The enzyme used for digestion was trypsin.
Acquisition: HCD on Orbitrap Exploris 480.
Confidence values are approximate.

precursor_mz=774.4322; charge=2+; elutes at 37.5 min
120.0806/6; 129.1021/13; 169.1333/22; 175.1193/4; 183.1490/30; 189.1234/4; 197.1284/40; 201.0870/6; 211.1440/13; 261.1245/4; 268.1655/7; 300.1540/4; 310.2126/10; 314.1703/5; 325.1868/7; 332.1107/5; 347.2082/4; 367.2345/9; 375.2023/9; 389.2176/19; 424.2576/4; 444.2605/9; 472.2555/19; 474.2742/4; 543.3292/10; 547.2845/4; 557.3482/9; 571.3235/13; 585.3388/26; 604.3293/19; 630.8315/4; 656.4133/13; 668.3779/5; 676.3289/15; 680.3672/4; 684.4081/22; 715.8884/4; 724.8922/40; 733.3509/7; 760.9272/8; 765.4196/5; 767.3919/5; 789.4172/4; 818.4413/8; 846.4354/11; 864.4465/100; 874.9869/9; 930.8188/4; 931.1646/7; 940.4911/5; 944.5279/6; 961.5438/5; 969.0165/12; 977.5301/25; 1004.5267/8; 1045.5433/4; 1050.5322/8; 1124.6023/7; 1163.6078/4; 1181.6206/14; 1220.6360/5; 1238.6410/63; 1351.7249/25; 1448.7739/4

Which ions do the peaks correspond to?
189.1234 y2 +GL; 604.3293 y6; 767.3919 y7 +Y; 864.4465 y8 +P; 977.5301 y9 +L; 1124.6023 y10 +F; 1181.6206 y11 +G; 1238.6410 y12 +G; 1351.7249 y13 +I; 1448.7739 y14 +P; 724.8922 y14^2; 197.1284 b2 +VP; 310.2126 b3 +I; 367.2345 b4 +G; 424.2576 b5 +G; 571.3235 b6 +F; 684.4081 b7 +L; 944.5279 b9 +PY; 680.3672 b13^2; 300.1540 y3-18; 846.4354 y8-18; 1163.6078 y11-18; 1220.6360 y12-18; 715.8884 y14-18^2; 169.1333 a2; 543.3292 a6; 656.4133 a7; 765.4196 precursor-18^2; 183.1490 internal-PI-28; 211.1440 internal-PI; 261.1245 internal-PY; 268.1655 internal-PIG; 325.1868 internal-PIGG; 375.2023 internal-IGGF; 389.2176 internal-PYK; 472.2555 internal-PIGGF; 547.2845 internal-PYKGT; 585.3388 internal-PIGGFL; 676.3289 internal-PYKGTE; 120.0806 F immonium

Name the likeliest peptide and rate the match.
VPIGGFLPYKGTEGL (high, 90%)

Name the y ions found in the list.
y2, y6, y7, y8, y9, y10, y11, y12, y13 and y14.